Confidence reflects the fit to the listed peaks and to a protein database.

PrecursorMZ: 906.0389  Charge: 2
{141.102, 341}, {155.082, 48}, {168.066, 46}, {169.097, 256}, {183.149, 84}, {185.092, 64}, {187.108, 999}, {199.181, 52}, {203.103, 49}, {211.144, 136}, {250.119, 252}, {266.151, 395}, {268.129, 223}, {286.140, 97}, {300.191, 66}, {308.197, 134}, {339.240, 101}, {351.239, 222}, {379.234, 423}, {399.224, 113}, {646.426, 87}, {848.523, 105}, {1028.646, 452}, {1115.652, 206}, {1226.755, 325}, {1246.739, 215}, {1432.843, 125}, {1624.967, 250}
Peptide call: APPLPIKTPIPTPSTLPA
Match probability: 0.90
Modifications: none; Chemical formula: C86H143N19O23; Theoretical neutral mass: 1810.0604 Da; Mass error: +1.6 ppm; Bond coverage: 7 of 17; Order taken from the database: A1-P2, P5-I10, P11-T12, P13-T15, P17-A18
Labelled peaks: y(2) = 187.108 | y(3) = 300.191 | y(14) = 1432.843 | b(2) = 169.097 | b(3) = 266.151 | b(4) = 379.234 | b(10) = 1028.646 | b(12) = 1226.755 | b(16) = 1624.967 | a(2) = 141.102 | a(4) = 351.239 | internal-PL-CO = 183.149 | internal-PS = 185.092 | internal-PL = 211.144 | internal-TPS-H2O = 268.129 | internal-TPS = 286.140 | internal-PPL = 308.197 | internal-PIK = 339.240 | internal-PSTL = 399.224 | internal-PPLPIK = 646.426

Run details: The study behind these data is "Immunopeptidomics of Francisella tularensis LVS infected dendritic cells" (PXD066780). The peptides went into the measurement without being digested by a protease. Spectra were acquired on Q Exactive.